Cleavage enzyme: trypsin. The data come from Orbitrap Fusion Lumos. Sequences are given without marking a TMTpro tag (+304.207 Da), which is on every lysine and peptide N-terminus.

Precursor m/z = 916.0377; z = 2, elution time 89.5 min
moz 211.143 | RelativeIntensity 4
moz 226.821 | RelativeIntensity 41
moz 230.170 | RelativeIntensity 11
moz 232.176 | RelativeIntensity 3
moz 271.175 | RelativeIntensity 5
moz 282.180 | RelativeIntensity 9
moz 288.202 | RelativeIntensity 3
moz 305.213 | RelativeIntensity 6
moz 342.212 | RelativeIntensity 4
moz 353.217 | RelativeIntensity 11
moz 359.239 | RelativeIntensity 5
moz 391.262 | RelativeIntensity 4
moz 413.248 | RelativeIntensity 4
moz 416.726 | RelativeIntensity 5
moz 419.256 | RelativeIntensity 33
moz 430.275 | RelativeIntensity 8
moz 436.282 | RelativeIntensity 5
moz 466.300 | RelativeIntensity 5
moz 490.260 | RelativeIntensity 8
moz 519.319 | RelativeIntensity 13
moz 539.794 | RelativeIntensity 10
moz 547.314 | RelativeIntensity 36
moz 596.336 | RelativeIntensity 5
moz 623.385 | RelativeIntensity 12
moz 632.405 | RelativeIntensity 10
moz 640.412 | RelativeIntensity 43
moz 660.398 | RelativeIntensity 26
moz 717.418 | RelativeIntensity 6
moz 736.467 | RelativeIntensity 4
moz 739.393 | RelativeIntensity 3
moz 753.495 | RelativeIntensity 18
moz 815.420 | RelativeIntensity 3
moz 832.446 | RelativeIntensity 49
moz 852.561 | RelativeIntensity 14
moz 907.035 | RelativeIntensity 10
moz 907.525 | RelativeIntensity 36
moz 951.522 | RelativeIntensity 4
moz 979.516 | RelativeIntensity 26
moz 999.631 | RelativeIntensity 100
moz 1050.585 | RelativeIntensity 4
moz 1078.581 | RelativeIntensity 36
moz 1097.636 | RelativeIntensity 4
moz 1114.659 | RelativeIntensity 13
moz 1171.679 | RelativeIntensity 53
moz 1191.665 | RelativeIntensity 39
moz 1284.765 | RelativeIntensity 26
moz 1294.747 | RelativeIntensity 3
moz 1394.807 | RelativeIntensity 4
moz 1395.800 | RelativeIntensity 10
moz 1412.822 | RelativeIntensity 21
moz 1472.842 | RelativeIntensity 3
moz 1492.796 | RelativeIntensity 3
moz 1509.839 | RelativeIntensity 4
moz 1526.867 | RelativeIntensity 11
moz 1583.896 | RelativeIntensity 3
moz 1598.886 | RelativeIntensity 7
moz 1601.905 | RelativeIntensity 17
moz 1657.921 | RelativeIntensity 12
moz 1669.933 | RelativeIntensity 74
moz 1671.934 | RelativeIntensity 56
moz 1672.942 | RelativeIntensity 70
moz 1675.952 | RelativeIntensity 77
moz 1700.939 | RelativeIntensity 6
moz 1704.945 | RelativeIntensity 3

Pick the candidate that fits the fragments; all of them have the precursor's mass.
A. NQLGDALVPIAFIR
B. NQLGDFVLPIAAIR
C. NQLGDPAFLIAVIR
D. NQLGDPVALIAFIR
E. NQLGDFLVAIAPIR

NQLGDFVLPIAAIR, labeled B.

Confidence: 0.99
Annotated peaks: 211.14 [LP internal], 271.18 [y2-NH3+], 282.18 [PIA internal], 288.20 [y2+], 305.21 [whole tag], 342.21 [y3-NH3+], 353.22 [PIAA internal], 359.24 [y3+], 391.26 [a1+], 413.25 [y4-NH3+], 419.26 [b1+], 430.28 [y4+], 466.30 [PIAAI internal], 519.32 [a2+], 547.31 [b2+], 623.39 [y6-NH3+], 632.41 [a3+], 640.41 [y6+], 660.40 [b3+], 717.42 [b4+], 736.47 [y7-NH3+], 753.50 [y7+], 815.42 [b5-NH3+], 832.45 [b5+], 852.56 [y8+], 907.04 [precursor-H2O++], 907.53 [precursor-NH3++], 951.52 [a6+], 979.52 [b6+], 999.63 [y9+], 1050.59 [a7+], 1078.58 [b7+], 1097.64 [y10-NH3+], 1114.66 [y10+], 1171.68 [y11+], 1191.67 [b8+], 1284.77 [y12+], 1394.81 [y13-H2O+], 1395.80 [y13-NH3+], 1412.82 [y13+], 1472.84 [b11+]